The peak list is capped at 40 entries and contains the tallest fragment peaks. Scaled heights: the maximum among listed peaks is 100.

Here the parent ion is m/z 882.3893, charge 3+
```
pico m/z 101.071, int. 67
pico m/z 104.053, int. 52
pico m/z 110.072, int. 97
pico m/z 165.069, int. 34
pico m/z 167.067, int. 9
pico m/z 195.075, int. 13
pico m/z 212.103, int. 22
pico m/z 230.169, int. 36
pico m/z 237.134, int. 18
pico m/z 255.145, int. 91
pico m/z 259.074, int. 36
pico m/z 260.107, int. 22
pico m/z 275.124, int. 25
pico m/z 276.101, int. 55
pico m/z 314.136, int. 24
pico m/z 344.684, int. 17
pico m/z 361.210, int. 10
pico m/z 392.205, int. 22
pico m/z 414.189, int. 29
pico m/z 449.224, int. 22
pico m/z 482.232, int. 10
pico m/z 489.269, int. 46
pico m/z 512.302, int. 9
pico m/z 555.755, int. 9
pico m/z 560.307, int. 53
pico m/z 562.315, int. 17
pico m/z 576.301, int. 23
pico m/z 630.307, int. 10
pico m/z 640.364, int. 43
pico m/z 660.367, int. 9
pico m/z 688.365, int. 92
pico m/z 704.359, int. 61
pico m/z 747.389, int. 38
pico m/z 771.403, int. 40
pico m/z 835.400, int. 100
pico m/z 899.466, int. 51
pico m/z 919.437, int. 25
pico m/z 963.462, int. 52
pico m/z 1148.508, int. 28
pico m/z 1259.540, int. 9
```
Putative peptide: (tmt)-MQAQM(ox)QM(ox)QMQGGDGDGGALGHHV
Estimated confidence: 70%
Alternative assignments: (tmt)-MQAQM(ox)QMQM(ox)QGGDGDGGALGHHV 30%
Localization is not certain.
Protein's organism: Homo sapiens | Neutral mass: 2644.146 Da
Ion assignments for the leading candidate:
101.071: Q immonium
104.053: M immonium
110.072: H immonium
230.169: cleaved tag
237.134: y2-H2O
255.145: y2
260.107: int. QM
275.124: int. HH
276.101: int. QM(ox)
361.210: b1
392.205: y3
449.224: y4
489.269: b2
560.307: b3
562.315: y5
660.367: a4
688.365: b4
747.389: y8
771.403: b5-CH4SO
835.400: b5
899.466: b6-CH4SO
919.437: y10
963.462: b6
1148.508: y13
1259.540: y14-NH3

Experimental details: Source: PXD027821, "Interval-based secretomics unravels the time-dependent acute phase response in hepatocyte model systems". The origin of the sample is Homo sapiens. Secretomes dried, processed by SP3, digested with trypsin/LysC, TMT-labelled, pooled, high-pH reversed-phase fractionated into 8 fractions; nanoLC C18 50 cm, DDA on Q Exactive Plus or Orbitrap Fusion Lumos. Experimental condition: material: secretome (cell culture supernatant). Digestion was done with trypsin.